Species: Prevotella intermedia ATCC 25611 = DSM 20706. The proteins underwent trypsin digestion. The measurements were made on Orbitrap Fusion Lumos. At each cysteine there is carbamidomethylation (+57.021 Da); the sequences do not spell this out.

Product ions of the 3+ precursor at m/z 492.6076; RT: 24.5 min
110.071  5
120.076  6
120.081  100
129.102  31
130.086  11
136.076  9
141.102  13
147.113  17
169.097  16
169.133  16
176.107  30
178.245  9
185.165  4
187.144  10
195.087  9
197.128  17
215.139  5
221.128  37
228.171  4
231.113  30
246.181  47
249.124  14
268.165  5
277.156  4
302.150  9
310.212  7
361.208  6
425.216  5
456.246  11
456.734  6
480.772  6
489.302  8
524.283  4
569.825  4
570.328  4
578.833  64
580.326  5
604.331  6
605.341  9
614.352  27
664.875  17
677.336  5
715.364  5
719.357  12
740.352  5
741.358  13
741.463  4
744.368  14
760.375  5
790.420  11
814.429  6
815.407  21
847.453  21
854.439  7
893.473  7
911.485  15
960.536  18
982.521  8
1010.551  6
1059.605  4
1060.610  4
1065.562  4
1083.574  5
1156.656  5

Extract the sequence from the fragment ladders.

The precursor at m/z 492.6076, charge 3+, has a neutral mass of 1474.801 Da.

For the y series, read from the C-terminus and start from water plus a proton (19.018):
y1 147.113: +128.095 = K
y2 246.181: +99.068 = V
y3 361.208: +115.027 = D
y4 489.302: +128.094 = K
y5 604.331: +115.029 = D
y6 719.357: +115.026 = D
y7 847.453: +128.096 = K
y8 960.536: +113.083 = L/I
y9 1059.605: +99.069 = V
y10 1156.656: +97.051 = P
Gap from the last y ion to MH+: 319.15 = possibly R + Y

Sequence with mass gaps: [gap 319.15]PVLKDDKDVK. Read L as L or I.

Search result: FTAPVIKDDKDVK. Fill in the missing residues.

319.15 = FTA (calculated 319.153)
The whole peptide comes to 1474.803 Da, against 1474.801 measured.

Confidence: 99%
Peak identities: 147.11 -> y1+; 246.18 -> y2+; 361.21 -> y3+; 489.30 -> y4+; 604.33 -> y5+; 719.36 -> y6+; 847.45 -> y7+; 960.54 -> y8+; 480.77 -> y8++; 1059.61 -> y9+; 1156.66 -> y10+; 578.83 -> y10++; 614.35 -> y11++; 664.88 -> y12++; 249.12 -> b2+; 129.10 -> y1-H2O+; 130.09 -> y1-NH3+; 228.17 -> y2-H2O+; 569.83 -> y10-H2O++; 605.34 -> y11-H2O++; 231.11 -> b2-H2O+; 302.15 -> b3-H2O+; 221.13 -> a2+; 141.10 -> int. AP-CO; 169.10 -> int. AP; 169.13 -> int. PV-CO; 197.13 -> int. PV; 268.17 -> int. APV; 310.21 -> int. PVI; 120.08 -> imm F; 570.33 -> y10-H2O++ M+1; 1060.61 -> y9+ M+1